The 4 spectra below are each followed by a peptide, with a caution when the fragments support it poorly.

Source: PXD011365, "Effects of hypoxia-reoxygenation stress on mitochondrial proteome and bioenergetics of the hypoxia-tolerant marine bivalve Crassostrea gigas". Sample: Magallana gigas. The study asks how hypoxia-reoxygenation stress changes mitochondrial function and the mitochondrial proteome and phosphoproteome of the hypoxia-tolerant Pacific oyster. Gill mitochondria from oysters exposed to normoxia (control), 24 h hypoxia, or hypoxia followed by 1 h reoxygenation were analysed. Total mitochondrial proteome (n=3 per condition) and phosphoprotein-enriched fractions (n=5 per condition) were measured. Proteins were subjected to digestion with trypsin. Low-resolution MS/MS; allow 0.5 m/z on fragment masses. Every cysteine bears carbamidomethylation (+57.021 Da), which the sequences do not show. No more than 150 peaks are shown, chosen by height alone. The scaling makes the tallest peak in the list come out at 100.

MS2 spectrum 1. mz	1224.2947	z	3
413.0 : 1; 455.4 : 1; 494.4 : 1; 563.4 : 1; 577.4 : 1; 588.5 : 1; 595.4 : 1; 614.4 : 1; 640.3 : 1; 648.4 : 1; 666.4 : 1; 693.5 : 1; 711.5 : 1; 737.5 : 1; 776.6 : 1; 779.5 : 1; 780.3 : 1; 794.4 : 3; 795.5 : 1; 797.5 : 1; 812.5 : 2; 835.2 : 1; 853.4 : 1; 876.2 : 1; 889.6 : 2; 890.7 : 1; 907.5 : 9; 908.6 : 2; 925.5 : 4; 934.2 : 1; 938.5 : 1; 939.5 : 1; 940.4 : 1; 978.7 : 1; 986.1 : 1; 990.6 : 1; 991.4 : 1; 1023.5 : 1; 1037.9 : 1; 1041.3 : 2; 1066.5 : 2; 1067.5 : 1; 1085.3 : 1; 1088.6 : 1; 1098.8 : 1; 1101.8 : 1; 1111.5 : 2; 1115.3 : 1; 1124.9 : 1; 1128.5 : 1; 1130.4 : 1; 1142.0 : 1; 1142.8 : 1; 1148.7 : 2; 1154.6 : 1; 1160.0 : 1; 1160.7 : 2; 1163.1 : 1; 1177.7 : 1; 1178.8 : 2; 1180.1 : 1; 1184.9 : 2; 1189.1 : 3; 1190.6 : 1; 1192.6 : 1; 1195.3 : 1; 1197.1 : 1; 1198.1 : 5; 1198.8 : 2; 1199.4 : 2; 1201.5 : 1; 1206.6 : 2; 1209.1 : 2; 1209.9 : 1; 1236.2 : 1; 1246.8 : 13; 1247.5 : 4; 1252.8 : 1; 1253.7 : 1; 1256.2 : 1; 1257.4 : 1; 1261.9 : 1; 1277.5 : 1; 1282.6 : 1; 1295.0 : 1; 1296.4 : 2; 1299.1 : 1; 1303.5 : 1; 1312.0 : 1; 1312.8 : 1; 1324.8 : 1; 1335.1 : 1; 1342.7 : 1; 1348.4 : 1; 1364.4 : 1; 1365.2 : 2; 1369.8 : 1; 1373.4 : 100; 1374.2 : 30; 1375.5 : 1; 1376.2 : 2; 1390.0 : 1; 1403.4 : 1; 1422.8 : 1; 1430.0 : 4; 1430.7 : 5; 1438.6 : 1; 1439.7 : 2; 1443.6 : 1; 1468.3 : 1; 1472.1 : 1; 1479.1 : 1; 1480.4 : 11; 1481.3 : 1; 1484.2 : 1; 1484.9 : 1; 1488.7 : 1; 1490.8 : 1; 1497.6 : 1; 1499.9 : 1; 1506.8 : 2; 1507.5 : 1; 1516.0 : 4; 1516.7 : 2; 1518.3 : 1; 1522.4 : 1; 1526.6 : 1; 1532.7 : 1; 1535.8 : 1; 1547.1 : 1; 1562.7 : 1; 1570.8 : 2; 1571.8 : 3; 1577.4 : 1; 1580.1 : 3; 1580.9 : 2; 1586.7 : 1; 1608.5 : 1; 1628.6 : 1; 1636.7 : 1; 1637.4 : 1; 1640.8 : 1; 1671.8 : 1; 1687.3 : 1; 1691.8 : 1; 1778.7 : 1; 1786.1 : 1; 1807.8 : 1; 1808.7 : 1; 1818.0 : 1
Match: ALLTLQATLPGVPFNYYGNEIGMTDHPTLSPPNK picked at isotope +1 (90%)
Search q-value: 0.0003
Protein: Neutral and basic amino acid transport protein rBAT (CGI_10016534, K1Q253)
Location: 443-476
Measured neutral mass: 3669.862 Da (M+1 peak)
Fragment annotation: 794.4 [b8-H2O+], 795.5 [b8-H2O+ iso1], 812.5 [b8+], 907.5 [b9-H2O+], 925.5 [b9+], 1178.8 [b12+], 1189.1 [y21-H2O++], 1198.1 [y21++], 1246.8 [y22++], 1373.4 [y25++], 1430.0 [y26++], 1480.4 [y27++], 1516.0 [y28++], 1580.1 [y29++]

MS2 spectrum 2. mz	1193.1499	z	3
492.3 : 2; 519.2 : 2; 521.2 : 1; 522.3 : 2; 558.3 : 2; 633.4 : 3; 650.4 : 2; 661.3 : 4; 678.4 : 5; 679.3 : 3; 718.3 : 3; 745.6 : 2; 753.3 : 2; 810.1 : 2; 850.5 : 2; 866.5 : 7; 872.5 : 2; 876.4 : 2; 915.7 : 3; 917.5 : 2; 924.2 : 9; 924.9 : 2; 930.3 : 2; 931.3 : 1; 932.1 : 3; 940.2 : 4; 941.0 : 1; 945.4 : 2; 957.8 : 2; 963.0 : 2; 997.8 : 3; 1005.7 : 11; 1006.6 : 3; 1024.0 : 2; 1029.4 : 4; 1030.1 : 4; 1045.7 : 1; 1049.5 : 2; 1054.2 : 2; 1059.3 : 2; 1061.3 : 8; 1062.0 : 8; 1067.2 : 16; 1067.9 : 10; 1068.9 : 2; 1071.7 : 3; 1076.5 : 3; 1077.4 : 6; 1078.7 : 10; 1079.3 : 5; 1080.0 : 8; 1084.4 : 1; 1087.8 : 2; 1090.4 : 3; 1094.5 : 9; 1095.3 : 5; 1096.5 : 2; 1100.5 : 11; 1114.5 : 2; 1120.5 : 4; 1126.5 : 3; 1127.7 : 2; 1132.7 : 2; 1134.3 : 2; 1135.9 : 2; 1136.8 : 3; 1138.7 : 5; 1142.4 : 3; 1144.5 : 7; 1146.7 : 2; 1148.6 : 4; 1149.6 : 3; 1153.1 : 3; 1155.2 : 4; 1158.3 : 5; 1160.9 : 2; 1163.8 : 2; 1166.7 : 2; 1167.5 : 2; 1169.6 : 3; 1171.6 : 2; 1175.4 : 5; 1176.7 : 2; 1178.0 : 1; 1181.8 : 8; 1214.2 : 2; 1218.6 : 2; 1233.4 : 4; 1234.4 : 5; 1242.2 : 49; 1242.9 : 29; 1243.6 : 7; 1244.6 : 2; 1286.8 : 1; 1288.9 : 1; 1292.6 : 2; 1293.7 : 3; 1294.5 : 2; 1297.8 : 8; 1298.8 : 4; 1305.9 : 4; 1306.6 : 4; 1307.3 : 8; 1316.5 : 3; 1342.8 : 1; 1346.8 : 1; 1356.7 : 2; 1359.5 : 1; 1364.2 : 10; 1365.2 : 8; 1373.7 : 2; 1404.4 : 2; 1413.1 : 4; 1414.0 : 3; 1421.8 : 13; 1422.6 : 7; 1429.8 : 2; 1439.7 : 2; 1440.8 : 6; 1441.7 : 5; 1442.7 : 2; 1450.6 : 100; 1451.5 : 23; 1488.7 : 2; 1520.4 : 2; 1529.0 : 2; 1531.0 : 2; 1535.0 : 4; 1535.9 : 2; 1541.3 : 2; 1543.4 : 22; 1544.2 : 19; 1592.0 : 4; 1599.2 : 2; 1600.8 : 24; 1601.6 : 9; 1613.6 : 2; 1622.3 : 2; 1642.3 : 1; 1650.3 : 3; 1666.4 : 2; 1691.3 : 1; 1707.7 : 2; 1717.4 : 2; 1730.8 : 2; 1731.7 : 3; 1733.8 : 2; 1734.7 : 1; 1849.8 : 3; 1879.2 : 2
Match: DYVNWGDDEPNDFYDN[Deamidated]EDCVTHQNIWGMK (30%); or DYVNWGDDEPN[Deamidated]DFYDNEDCVTHQNIWGMK (30%); or DYVNWGDDEPNDFYDNEDCVTHQN[Deamidated]IWGMK (10%); or DYVNWGDDEPNDFYDNEDCVTHQ[Deamidated]NIWGMK (10%)
The site of the modification is ambiguous.
Protein: Macrophage mannose receptor 1 (A0A8W8K803)
Location: 1114-1142
Measured neutral mass: 3576.428 Da
Fragment annotation, assuming the first: 661.3 [b5-NH3+], 678.4 [b5+], 718.3 [b6-NH3+], 924.2 [y15++], 1005.7 [y16++], 1067.9 [y26+++], 1094.5 [b9+], 1095.3 [b9+ iso1], 1100.5 [y27+++], 1242.2 [y20++], 1307.3 [y21++], 1373.7 [y11+], 1421.8 [y23++], 1450.6 [y24++], 1488.7 [y12+], 1543.4 [y25++], 1600.8 [y26++ or y13-NH3+], 1650.3 [y27++], 1731.7 [y28++]

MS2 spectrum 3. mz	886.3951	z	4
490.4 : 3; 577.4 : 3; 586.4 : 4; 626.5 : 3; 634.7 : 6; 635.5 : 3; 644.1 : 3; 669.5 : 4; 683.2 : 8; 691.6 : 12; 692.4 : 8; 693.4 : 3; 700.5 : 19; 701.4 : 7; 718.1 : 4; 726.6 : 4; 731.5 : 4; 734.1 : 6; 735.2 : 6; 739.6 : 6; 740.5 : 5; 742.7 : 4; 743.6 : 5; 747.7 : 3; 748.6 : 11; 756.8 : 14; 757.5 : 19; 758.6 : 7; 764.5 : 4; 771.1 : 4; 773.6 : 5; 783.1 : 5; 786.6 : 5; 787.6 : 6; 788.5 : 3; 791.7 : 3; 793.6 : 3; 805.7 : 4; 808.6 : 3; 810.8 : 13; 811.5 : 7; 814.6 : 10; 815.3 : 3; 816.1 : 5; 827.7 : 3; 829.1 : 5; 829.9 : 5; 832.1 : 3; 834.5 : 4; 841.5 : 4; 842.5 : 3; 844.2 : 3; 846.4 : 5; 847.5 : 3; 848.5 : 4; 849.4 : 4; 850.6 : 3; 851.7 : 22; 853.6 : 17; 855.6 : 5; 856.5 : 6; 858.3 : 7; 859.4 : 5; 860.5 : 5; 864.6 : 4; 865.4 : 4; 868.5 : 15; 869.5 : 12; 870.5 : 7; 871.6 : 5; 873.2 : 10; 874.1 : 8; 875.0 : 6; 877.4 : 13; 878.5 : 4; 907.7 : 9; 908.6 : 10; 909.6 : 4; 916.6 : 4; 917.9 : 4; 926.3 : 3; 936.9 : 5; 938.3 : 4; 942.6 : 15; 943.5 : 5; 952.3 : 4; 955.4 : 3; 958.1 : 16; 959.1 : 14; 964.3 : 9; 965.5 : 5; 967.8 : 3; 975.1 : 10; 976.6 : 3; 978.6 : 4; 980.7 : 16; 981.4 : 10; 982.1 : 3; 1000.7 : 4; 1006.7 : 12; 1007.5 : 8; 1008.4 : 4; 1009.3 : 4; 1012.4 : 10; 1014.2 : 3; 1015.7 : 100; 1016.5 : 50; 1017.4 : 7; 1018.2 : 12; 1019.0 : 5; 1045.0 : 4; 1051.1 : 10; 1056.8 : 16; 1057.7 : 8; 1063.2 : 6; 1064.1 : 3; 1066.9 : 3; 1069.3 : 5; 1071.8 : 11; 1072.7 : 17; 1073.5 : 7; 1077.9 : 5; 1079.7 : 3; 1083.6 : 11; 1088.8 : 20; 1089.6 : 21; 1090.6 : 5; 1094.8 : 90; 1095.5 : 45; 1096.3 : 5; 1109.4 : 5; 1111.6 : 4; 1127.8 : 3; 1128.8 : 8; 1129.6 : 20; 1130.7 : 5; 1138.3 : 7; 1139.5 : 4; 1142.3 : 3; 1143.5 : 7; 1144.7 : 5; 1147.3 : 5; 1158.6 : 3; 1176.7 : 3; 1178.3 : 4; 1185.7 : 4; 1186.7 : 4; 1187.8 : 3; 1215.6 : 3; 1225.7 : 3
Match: LFNDIDTHNTNNIDTGELCEYFSN[Deamidated]HLGEMK (40%); or LFNDIDTHNTNNIDTGELCEYFSNHLGEMK picked at isotope +1 (35%); or LFNDIDTHNTNN[Deamidated]IDTGELCEYFSNHLGEMK (5%)
Measured neutral mass: 3541.551 Da
Fragment annotation, assuming the first: 756.8 [b13++], 814.6 [b14++], 942.6 [y24+++], 958.1 [b17++], 1015.7 [y17++], 1072.7 [y18++], 1094.8 [b19++], 1129.6 [y19++]

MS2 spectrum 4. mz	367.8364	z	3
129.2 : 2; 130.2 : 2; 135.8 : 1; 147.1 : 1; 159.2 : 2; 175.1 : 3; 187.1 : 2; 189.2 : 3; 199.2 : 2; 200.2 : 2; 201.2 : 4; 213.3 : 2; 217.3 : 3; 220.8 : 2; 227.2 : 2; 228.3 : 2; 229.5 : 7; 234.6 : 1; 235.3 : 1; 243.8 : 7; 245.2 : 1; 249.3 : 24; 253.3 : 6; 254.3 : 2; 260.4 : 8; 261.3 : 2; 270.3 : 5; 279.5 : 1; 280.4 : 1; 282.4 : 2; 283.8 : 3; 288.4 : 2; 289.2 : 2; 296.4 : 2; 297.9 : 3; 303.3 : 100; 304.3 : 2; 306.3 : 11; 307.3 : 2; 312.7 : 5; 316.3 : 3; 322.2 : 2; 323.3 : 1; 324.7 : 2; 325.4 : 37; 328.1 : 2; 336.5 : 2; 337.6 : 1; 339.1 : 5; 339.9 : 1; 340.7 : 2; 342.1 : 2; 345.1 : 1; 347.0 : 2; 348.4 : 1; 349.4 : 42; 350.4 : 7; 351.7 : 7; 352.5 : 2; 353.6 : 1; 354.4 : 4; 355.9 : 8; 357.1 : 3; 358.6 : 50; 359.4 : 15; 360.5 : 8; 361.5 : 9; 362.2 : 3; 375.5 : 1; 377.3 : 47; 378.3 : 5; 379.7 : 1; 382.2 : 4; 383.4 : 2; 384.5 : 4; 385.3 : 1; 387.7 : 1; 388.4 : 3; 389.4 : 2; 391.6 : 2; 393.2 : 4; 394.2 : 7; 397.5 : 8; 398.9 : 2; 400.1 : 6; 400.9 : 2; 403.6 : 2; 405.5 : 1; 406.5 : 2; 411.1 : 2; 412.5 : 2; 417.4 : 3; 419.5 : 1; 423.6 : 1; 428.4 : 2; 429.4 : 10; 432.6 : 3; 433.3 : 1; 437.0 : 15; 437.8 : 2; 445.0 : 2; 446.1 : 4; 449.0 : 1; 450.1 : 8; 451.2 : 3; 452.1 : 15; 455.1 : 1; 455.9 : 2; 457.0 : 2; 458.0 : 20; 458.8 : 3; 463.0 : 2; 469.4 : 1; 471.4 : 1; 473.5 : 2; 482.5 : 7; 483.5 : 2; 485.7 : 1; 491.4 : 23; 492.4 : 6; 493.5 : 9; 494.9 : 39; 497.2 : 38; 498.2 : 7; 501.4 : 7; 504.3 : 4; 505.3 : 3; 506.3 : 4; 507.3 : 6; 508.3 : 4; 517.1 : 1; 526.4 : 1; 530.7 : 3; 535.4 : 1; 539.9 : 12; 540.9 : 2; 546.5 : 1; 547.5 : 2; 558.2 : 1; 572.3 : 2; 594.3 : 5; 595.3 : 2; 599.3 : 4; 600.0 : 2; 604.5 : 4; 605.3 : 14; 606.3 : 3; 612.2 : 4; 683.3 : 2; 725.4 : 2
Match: IMHDPMAMR (99%)
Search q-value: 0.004
Measured neutral mass: 1100.487 Da
Fragment annotation: 175.1 [y1+], 249.3 [b4++], 303.3 [y5++], 306.3 [y2+], 377.3 [y3+], 378.3 [y3+ iso1], 382.2 [b3+], 429.4 [y7++], 494.9 [y8++], 497.2 [b4+], 498.2 [b4+ iso1], 594.3 [b5+], 595.3 [b5+ iso1], 605.3 [y5+], 606.3 [y5+ iso1]